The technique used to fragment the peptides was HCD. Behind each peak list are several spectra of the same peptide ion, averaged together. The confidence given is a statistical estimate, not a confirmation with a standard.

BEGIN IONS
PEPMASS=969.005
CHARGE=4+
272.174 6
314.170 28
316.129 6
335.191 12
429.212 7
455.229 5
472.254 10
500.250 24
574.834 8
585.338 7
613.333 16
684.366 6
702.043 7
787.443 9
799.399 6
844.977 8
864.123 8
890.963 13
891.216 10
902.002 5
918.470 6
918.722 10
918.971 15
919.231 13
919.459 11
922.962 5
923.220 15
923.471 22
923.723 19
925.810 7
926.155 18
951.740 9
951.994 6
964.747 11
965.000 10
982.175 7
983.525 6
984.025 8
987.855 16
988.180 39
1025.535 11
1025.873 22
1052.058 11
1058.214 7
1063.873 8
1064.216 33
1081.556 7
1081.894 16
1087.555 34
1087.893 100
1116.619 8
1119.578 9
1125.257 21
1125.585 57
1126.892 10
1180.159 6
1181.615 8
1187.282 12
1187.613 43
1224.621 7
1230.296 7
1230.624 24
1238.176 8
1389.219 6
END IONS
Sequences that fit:
#1 ALEWLADIWWDDKKHYNPSLKDRLTISKDTSK [90%]
Mods: none
Chemical formula: C177H270N46O52
Backbone bonds with an ion: 15 of 31
Order taken from the database: A1-L2, W10-D12, P18-D22, R23-D29, T30-K32
Peak identities: 314.170 b3, 335.191 y3, 429.212 internal LEW, 472.254 a4, 500.250 b4, 574.834 y10²⁺, 585.338 a5, 613.333 b5, 684.366 b6, 787.443 y14-H2O²⁺, 799.399 b7, 844.977 y15²⁺, 902.002 y16²⁺, 922.962 y30⁴⁺, 923.220 y30⁴⁺ isotope, 923.471 y30⁴⁺ 2nd isotope, 923.723 y30⁴⁺ 3rd isotope, 925.810 y23³⁺, 926.155 y23³⁺ isotope, 964.747 prec-NH3⁴⁺, 965.000 prec-NH3⁴⁺ isotope, 983.525 y17²⁺, 984.025 y17²⁺ isotope, 987.855 y24³⁺, 988.180 y24³⁺ isotope, 1025.535 y25³⁺, 1025.873 y25³⁺ isotope, 1052.058 y18²⁺, 1063.873 y26³⁺, 1087.555 y27³⁺, 1087.893 y27³⁺ isotope, 1125.257 y28³⁺, 1125.585 y28³⁺ isotope, 1180.159 y20²⁺, 1187.282 y29³⁺, 1187.613 y29³⁺ isotope, 1230.296 y30³⁺, 1230.624 y30³⁺ isotope